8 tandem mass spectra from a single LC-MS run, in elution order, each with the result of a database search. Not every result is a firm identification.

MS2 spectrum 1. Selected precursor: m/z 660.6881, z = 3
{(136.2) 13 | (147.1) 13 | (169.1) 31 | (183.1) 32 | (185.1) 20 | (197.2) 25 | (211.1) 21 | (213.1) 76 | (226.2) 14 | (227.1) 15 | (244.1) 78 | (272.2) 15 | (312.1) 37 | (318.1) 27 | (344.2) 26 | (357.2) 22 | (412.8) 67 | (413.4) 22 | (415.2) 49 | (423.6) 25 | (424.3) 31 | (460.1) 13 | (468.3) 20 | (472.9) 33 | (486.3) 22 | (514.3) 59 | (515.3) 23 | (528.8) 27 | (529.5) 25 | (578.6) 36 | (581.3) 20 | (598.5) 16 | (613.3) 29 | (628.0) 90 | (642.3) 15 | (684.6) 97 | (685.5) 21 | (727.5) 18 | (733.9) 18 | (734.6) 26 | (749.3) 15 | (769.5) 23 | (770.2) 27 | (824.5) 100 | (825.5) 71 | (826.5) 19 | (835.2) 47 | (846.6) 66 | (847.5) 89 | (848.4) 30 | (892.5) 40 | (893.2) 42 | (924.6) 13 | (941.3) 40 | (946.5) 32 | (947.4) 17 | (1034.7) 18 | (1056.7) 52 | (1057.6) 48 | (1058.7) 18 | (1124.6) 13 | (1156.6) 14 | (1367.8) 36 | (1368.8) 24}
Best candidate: VPDMAVPDVPLPELQLPK plus a sodium ion in place of a proton (+21.982 Da), site not determined, 90%
From protein: Periaxin (Prx, O55103)
Protein's organism: Mus musculus
Neutral mass: 1979.042 Da
Fragment matches:
{(136.2) 13 ? | (147.1) 13 y1 | (169.1) 31 a2 | (183.1) 32 ? | (185.1) 20 ? | (197.2) 25 b2 | (211.1) 21 ? | (213.1) 76 ? | (226.2) 14 y2-H2O | (227.1) 15 y2-NH3 | (244.1) 78 y2 | (272.2) 15 ? | (312.1) 37 b3 | (318.1) 27 ? | (344.2) 26 ? | (357.2) 22 y3 | (412.8) 67 ? | (413.4) 22 b8 2+ | (415.2) 49 ? | (423.6) 25 ? | (424.3) 31 ? | (460.1) 13 ? | (468.3) 20 y4-NH3 | (472.9) 33 ? | (486.3) 22 a5 | (514.3) 59 b5 | (515.3) 23 b5 13C | (528.8) 27 y9 2+ | (529.5) 25 ? | (578.6) 36 y10 2+ | (581.3) 20 y5-NH3 | (598.5) 16 y5 | (613.3) 29 b6 | (628.0) 90 ? | (642.3) 15 ? | (684.6) 97 y12 2+ | (685.5) 21 ? | (727.5) 18 ? | (733.9) 18 y13 2+ | (734.6) 26 ? | (749.3) 15 y6 | (769.5) 23 y14 2+ | (770.2) 27 ? | (824.5) 100 ? | (825.5) 71 ? | (826.5) 19 ? | (835.2) 47 y15 2+ | (846.6) 66 y7 | (847.5) 89 ? | (848.4) 30 ? | (892.5) 40 y16 2+ | (893.2) 42 ? | (924.6) 13 b9 | (941.3) 40 y17 2+ | (946.5) 32 ? | (947.4) 17 ? | (1034.7) 18 ? | (1056.7) 52 y9 | (1057.6) 48 ? | (1058.7) 18 ? | (1124.6) 13 ? | (1156.6) 14 ? | (1367.8) 36 y12 | (1368.8) 24 y12 13C}

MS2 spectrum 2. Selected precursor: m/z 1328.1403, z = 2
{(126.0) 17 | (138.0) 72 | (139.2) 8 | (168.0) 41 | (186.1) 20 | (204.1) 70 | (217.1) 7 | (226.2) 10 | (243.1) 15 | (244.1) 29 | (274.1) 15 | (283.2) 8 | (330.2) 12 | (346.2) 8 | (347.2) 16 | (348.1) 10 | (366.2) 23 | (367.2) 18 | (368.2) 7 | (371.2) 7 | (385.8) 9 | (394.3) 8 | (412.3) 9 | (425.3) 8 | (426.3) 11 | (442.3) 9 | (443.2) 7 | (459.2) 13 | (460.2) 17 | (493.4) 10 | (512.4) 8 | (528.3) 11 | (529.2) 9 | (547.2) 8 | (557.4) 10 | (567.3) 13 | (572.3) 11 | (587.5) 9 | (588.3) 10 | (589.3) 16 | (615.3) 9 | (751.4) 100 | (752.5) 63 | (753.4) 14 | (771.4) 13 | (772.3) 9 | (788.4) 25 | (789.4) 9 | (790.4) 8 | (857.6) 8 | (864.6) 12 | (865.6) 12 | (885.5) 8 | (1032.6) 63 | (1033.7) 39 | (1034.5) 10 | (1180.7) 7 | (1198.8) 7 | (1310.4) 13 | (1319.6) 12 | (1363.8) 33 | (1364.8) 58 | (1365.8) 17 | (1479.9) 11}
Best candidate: NECLEAGALFQDPSFPALPSSLGYK as its M+1 isotope, 35% or NECLEAGALFQ[Deamidated]DPSFPALPSSLGYK, 15%
Neutral mass: 2654.266 Da (M+1 peak)
Fragment matches (best match):
{(126.0) 17 ? | (138.0) 72 ? | (139.2) 8 ? | (168.0) 41 ? | (186.1) 20 ? | (204.1) 70 ? | (217.1) 7 ? | (226.2) 10 b2-H2O | (243.1) 15 ? | (244.1) 29 b2 | (274.1) 15 ? | (283.2) 8 ? | (330.2) 12 b3-NH3 | (346.2) 8 ? | (347.2) 16 b3 | (348.1) 10 ? | (366.2) 23 ? | (367.2) 18 ? | (368.2) 7 ? | (371.2) 7 ? | (385.8) 9 ? | (394.3) 8 ? | (412.3) 9 ? | (425.3) 8 ? | (426.3) 11 ? | (442.3) 9 b4-H2O | (443.2) 7 ? | (459.2) 13 ? | (460.2) 17 b4 | (493.4) 10 ? | (512.4) 8 ? | (528.3) 11 ? | (529.2) 9 ? | (547.2) 8 ? | (557.4) 10 ? | (567.3) 13 y5 | (572.3) 11 b5-NH3 | (587.5) 9 ? | (588.3) 10 ? | (589.3) 16 b5 | (615.3) 9 ? | (751.4) 100 y7 | (752.5) 63 y7 13C | (753.4) 14 ? | (771.4) 13 b8-NH3 | (772.3) 9 ? | (788.4) 25 b8 | (789.4) 9 b8 13C | (790.4) 8 ? | (857.6) 8 ? | (864.6) 12 y8 | (865.6) 12 ? | (885.5) 8 ? | (1032.6) 63 y10 | (1033.7) 39 y10 13C | (1034.5) 10 ? | (1180.7) 7 ? | (1198.8) 7 ? | (1310.4) 13 ? | (1319.6) 12 ? | (1363.8) 33 y13 | (1364.8) 58 ? | (1365.8) 17 ? | (1479.9) 11 ?}

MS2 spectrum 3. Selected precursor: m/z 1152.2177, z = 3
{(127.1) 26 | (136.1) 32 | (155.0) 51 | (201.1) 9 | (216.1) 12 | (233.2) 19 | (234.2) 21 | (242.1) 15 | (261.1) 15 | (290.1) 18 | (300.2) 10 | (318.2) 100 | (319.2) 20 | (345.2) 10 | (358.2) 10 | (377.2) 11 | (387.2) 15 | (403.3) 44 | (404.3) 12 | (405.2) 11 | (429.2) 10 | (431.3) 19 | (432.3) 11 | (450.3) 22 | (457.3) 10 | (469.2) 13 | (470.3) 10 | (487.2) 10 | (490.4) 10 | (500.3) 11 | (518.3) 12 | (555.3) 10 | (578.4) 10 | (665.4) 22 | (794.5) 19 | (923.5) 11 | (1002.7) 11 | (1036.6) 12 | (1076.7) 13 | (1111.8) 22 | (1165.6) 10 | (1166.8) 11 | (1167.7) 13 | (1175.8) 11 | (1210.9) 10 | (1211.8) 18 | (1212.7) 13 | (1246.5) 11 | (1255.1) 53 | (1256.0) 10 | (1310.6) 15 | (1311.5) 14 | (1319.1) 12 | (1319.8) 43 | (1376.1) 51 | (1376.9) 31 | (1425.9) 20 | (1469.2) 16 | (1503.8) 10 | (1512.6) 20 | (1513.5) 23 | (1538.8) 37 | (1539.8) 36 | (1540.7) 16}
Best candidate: GPYISSVLESAQAFLSQ[Deamidated]HPFEELEESQSESK, 50% or GPYISSVLESAQAFLSQHPFEELEESQSESK as its M+1 isotope, 20% or GPYISSVLESAQ[Deamidated]AFLSQHPFEELEESQSESK, 15%
Neutral mass: 3453.631 Da
Fragment matches (best match):
{(127.1) 26 a2 | (136.1) 32 immonium Y | (155.0) 51 b2 | (201.1) 9 ? | (216.1) 12 y2-H2O or b4 2+ | (233.2) 19 ? | (234.2) 21 y2 | (242.1) 15 ? | (261.1) 15 ? | (290.1) 18 ? | (300.2) 10 b3-H2O | (318.2) 100 b3 | (319.2) 20 ? | (345.2) 10 ? | (358.2) 10 ? | (377.2) 11 ? | (387.2) 15 ? | (403.3) 44 a4 | (404.3) 12 ? | (405.2) 11 ? | (429.2) 10 ? | (431.3) 19 b4 | (432.3) 11 ? | (450.3) 22 y4 | (457.3) 10 ? | (469.2) 13 ? | (470.3) 10 ? | (487.2) 10 ? | (490.4) 10 a5 | (500.3) 11 b5-H2O | (518.3) 12 b5 | (555.3) 10 ? | (578.4) 10 y5 | (665.4) 22 y6 | (794.5) 19 y7 | (923.5) 11 y8 | (1002.7) 11 ? | (1036.6) 12 y9 | (1076.7) 13 y18 2+ | (1111.8) 22 ? | (1165.6) 10 y10 | (1166.8) 11 ? | (1167.7) 13 ? | (1175.8) 11 ? | (1210.9) 10 ? | (1211.8) 18 y21 2+ | (1212.7) 13 ? | (1246.5) 11 ? | (1255.1) 53 y22 2+ | (1256.0) 10 ? | (1310.6) 15 y23-H2O 2+ | (1311.5) 14 ? | (1319.1) 12 ? | (1319.8) 43 y23 2+ | (1376.1) 51 y24 2+ | (1376.9) 31 ? | (1425.9) 20 y25 2+ | (1469.2) 16 y26 2+ | (1503.8) 10 ? | (1512.6) 20 y27 2+ | (1513.5) 23 ? | (1538.8) 37 y13 | (1539.8) 36 y13 13C | (1540.7) 16 ?}

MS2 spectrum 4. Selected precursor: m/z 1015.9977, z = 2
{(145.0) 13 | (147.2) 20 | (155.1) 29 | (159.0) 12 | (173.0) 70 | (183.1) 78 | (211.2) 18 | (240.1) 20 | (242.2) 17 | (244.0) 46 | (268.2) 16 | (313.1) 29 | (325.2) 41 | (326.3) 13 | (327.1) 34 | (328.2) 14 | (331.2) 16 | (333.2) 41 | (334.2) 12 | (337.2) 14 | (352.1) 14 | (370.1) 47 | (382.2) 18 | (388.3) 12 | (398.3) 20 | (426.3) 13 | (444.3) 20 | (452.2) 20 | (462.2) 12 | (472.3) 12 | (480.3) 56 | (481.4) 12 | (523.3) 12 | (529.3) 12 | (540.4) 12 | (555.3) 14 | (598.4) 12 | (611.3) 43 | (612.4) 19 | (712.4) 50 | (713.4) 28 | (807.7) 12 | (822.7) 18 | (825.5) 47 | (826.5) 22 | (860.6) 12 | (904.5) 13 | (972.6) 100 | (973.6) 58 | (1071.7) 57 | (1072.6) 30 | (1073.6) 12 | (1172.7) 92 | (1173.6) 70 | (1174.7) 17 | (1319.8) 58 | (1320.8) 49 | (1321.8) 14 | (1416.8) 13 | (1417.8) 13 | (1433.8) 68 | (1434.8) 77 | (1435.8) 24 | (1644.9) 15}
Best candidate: [Carbamyl]-EASGPINFTVFLTMFGEK, 85%
Neutral mass: 2029.981 Da
Fragment matches:
{(145.0) 13 a1 | (147.2) 20 y1 | (155.1) 29 ? | (159.0) 12 ? | (173.0) 70 b1 | (183.1) 78 ? | (211.2) 18 ? | (240.1) 20 ? | (242.2) 17 ? | (244.0) 46 b2 | (268.2) 16 ? | (313.1) 29 b3-H2O | (325.2) 41 ? | (326.3) 13 ? | (327.1) 34 ? | (328.2) 14 ? | (331.2) 16 b3 | (333.2) 41 y3 | (334.2) 12 ? | (337.2) 14 ? | (352.1) 14 ? | (370.1) 47 b4-H2O | (382.2) 18 ? | (388.3) 12 b4 | (398.3) 20 ? | (426.3) 13 ? | (444.3) 20 ? | (452.2) 20 ? | (462.2) 12 ? | (472.3) 12 ? | (480.3) 56 y4 | (481.4) 12 y4 13C | (523.3) 12 ? | (529.3) 12 ? | (540.4) 12 ? | (555.3) 14 ? | (598.4) 12 b6 | (611.3) 43 y5 | (612.4) 19 y5 13C | (712.4) 50 y6 or b7 | (713.4) 28 ? | (807.7) 12 ? | (822.7) 18 y14 2+ | (825.5) 47 y7 | (826.5) 22 y7 13C | (860.6) 12 ? | (904.5) 13 ? | (972.6) 100 y8 | (973.6) 58 y8 13C | (1071.7) 57 y9 | (1072.6) 30 y9 13C | (1073.6) 12 ? | (1172.7) 92 y10 | (1173.6) 70 y10 13C | (1174.7) 17 ? | (1319.8) 58 y11 | (1320.8) 49 y11 13C | (1321.8) 14 ? | (1416.8) 13 y12-NH3 | (1417.8) 13 y12-NH3 13C | (1433.8) 68 y12 | (1434.8) 77 ? | (1435.8) 24 ? | (1644.9) 15 ?}

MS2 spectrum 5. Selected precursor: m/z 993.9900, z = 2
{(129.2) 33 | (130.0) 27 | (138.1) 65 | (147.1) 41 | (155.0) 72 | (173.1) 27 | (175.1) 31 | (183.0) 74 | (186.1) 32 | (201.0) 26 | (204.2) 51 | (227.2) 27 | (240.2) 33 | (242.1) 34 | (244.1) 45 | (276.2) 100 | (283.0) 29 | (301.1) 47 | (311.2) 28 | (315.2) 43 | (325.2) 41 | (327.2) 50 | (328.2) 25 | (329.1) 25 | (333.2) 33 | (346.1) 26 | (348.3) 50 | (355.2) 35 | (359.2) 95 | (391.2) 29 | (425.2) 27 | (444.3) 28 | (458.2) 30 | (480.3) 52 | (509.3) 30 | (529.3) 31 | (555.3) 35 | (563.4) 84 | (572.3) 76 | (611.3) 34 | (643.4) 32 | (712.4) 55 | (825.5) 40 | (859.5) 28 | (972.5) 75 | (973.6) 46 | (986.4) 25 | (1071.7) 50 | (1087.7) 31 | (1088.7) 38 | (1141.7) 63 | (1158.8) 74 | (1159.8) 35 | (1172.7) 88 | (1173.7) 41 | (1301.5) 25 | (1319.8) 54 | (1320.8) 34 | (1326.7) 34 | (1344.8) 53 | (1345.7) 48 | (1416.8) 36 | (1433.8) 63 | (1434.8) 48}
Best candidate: unassigned
Neutral mass: 1985.965 Da

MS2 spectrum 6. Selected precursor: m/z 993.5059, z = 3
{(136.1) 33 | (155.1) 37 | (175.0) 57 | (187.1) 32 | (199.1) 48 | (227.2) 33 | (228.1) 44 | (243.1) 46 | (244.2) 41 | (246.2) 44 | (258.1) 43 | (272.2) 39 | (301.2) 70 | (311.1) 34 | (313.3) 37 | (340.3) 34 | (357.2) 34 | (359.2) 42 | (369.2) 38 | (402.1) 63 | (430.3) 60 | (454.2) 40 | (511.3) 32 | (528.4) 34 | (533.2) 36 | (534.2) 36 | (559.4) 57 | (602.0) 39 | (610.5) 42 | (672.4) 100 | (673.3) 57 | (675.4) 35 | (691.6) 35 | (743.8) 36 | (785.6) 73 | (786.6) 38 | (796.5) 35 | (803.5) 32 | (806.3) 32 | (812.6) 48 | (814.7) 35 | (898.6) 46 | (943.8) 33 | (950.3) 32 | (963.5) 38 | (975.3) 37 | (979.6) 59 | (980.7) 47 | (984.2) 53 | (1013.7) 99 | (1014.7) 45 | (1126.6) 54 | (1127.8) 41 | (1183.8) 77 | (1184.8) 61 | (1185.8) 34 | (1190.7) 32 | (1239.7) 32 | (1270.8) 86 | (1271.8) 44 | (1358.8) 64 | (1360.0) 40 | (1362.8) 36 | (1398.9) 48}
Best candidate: LESSDGGWMVQFLEQSGLDLLLEALAR as its M+1 isotope, 99%
From protein: Inverted formin-2 (Inf2, Q0GNC1)
Protein's organism: Mus musculus
Neutral mass: 2977.496 Da (M+1 peak)
Fragment matches:
{(136.1) 33 ? | (155.1) 37 ? | (175.0) 57 y1 | (187.1) 32 ? | (199.1) 48 ? | (227.2) 33 ? | (228.1) 44 ? | (243.1) 46 ? | (244.2) 41 ? | (246.2) 44 y2 | (258.1) 43 ? | (272.2) 39 ? | (301.2) 70 ? | (311.1) 34 ? | (313.3) 37 ? | (340.3) 34 ? | (357.2) 34 ? | (359.2) 42 y3 | (369.2) 38 ? | (402.1) 63 ? | (430.3) 60 y4 | (454.2) 40 ? | (511.3) 32 ? | (528.4) 34 ? | (533.2) 36 ? | (534.2) 36 ? | (559.4) 57 y5 | (602.0) 39 ? | (610.5) 42 ? | (672.4) 100 y6 | (673.3) 57 y6 13C | (675.4) 35 ? | (691.6) 35 ? | (743.8) 36 ? | (785.6) 73 y7 | (786.6) 38 y7 13C | (796.5) 35 ? | (803.5) 32 ? | (806.3) 32 ? | (812.6) 48 ? | (814.7) 35 ? | (898.6) 46 y8 | (943.8) 33 ? | (950.3) 32 ? | (963.5) 38 b9 | (975.3) 37 ? | (979.6) 59 ? | (980.7) 47 ? | (984.2) 53 ? | (1013.7) 99 y9 | (1014.7) 45 y9 13C | (1126.6) 54 y10 | (1127.8) 41 ? | (1183.8) 77 y11 | (1184.8) 61 y11 13C | (1185.8) 34 ? | (1190.7) 32 ? | (1239.7) 32 ? | (1270.8) 86 y12 | (1271.8) 44 y12 13C | (1358.8) 64 ? | (1360.0) 40 ? | (1362.8) 36 ? | (1398.9) 48 y13}

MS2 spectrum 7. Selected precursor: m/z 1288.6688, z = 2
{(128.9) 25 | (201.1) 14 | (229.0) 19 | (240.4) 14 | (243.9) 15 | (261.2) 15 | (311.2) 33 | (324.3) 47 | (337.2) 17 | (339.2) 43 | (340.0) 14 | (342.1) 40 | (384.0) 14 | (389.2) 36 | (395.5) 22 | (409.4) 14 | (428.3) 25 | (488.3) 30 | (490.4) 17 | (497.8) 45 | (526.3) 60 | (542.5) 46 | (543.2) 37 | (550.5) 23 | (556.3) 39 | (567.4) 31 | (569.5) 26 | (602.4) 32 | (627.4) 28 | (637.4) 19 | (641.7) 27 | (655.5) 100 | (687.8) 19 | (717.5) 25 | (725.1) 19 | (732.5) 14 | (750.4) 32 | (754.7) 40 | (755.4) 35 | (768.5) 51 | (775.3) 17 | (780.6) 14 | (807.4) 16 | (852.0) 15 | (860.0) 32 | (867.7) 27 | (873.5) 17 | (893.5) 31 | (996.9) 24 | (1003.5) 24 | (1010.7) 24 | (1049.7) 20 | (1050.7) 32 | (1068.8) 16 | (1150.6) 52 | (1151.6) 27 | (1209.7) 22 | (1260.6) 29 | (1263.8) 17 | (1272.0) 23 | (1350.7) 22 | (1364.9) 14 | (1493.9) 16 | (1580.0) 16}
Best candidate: AELVEIIVETEAQTGVSGFNVAGGGK as its M+1 isotope, 99%
From protein: Periaxin (Prx, O55103)
Protein's organism: Mus musculus
Neutral mass: 2575.323 Da (M+1 peak)
Fragment matches:
{(128.9) 25 ? | (201.1) 14 b2 | (229.0) 19 ? | (240.4) 14 ? | (243.9) 15 ? | (261.2) 15 y3 | (311.2) 33 ? | (324.3) 47 ? | (337.2) 17 ? | (339.2) 43 ? | (340.0) 14 ? | (342.1) 40 ? | (384.0) 14 ? | (389.2) 36 y5 | (395.5) 22 ? | (409.4) 14 ? | (428.3) 25 ? | (488.3) 30 y6 | (490.4) 17 ? | (497.8) 45 ? | (526.3) 60 ? | (542.5) 46 b5 | (543.2) 37 ? | (550.5) 23 ? | (556.3) 39 ? | (567.4) 31 ? | (569.5) 26 ? | (602.4) 32 y7 | (627.4) 28 a6 | (637.4) 19 b6-H2O | (641.7) 27 ? | (655.5) 100 b6 | (687.8) 19 ? | (717.5) 25 ? | (725.1) 19 ? | (732.5) 14 y8-NH3 | (750.4) 32 ? | (754.7) 40 ? | (755.4) 35 ? | (768.5) 51 b7 | (775.3) 17 ? | (780.6) 14 ? | (807.4) 16 ? | (852.0) 15 ? | (860.0) 32 ? | (867.7) 27 b8 | (873.5) 17 ? | (893.5) 31 y10 | (996.9) 24 ? | (1003.5) 24 ? | (1010.7) 24 ? | (1049.7) 20 y12 | (1050.7) 32 ? | (1068.8) 16 ? | (1150.6) 52 y13 | (1151.6) 27 y13 13C | (1209.7) 22 b11-NH3 | (1260.6) 29 ? | (1263.8) 17 ? | (1272.0) 23 ? | (1350.7) 22 ? | (1364.9) 14 ? | (1493.9) 16 ? | (1580.0) 16 y17}

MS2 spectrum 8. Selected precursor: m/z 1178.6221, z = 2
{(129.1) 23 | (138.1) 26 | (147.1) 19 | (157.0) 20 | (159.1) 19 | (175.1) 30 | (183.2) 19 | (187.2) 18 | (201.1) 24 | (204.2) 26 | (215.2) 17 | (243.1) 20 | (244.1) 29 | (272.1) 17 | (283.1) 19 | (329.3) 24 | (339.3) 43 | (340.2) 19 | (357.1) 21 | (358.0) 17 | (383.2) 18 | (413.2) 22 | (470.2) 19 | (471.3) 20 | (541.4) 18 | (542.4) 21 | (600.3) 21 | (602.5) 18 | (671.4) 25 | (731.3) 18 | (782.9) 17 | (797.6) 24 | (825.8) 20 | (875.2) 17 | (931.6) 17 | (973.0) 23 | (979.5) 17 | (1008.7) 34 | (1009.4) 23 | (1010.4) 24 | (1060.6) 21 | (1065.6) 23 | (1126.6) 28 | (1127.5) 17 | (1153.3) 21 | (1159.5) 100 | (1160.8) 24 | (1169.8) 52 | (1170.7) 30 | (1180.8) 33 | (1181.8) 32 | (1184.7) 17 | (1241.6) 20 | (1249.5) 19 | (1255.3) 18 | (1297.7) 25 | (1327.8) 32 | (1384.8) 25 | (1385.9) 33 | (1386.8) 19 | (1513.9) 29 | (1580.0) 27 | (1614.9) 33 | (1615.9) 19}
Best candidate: AKAEAEAATGAGFTAPQIELVGPR as its M+1 isotope, 45% or AKAEAEAATGAGFTAPQLELVGPR as its M+1 isotope, 45%
Neutral mass: 2355.230 Da (M+1 peak)
Fragment matches (best match):
{(129.1) 23 ? | (138.1) 26 ? | (147.1) 19 ? | (157.0) 20 ? | (159.1) 19 ? | (175.1) 30 y1 | (183.2) 19 b2-NH3 | (187.2) 18 ? | (201.1) 24 ? | (204.2) 26 ? | (215.2) 17 ? | (243.1) 20 a3 | (244.1) 29 ? | (272.1) 17 y2 | (283.1) 19 ? | (329.3) 24 y3 | (339.3) 43 ? | (340.2) 19 ? | (357.1) 21 ? | (358.0) 17 ? | (383.2) 18 b4-NH3 | (413.2) 22 ? | (470.2) 19 ? | (471.3) 20 b5 | (541.4) 18 y5 | (542.4) 21 ? | (600.3) 21 b6 | (602.5) 18 ? | (671.4) 25 b7 | (731.3) 18 ? | (782.9) 17 ? | (797.6) 24 ? | (825.8) 20 ? | (875.2) 17 ? | (931.6) 17 ? | (973.0) 23 ? | (979.5) 17 ? | (1008.7) 34 y9 | (1009.4) 23 ? | (1010.4) 24 ? | (1060.6) 21 ? | (1065.6) 23 ? | (1126.6) 28 ? | (1127.5) 17 ? | (1153.3) 21 ? | (1159.5) 100 ? | (1160.8) 24 ? | (1169.8) 52 ? | (1170.7) 30 ? | (1180.8) 33 y11 | (1181.8) 32 ? | (1184.7) 17 ? | (1241.6) 20 ? | (1249.5) 19 ? | (1255.3) 18 ? | (1297.7) 25 ? | (1327.8) 32 y12 | (1384.8) 25 y13 | (1385.9) 33 ? | (1386.8) 19 ? | (1513.9) 29 ? | (1580.0) 27 ? | (1614.9) 33 ? | (1615.9) 19 ?}

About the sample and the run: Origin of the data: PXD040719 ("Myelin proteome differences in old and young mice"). The origin of the sample is Mus musculus. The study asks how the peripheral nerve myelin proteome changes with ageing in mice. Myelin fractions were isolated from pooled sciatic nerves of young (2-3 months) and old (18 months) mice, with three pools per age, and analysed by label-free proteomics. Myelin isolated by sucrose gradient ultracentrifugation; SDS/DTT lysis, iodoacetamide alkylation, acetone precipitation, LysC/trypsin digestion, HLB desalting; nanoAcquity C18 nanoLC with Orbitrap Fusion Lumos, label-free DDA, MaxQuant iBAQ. Conditions of this sample: strain: C57BL/6J; material: sciatic nerve myelin fraction (pooled nerves); extract: myelin isolated by sucrose gradient ultracentrifugation. The peptides result from digestion with trypsin. MS2 spectra: HCD, acquired on Orbitrap Fusion Lumos. MS2 resolution: low (0.5 m/z tolerance).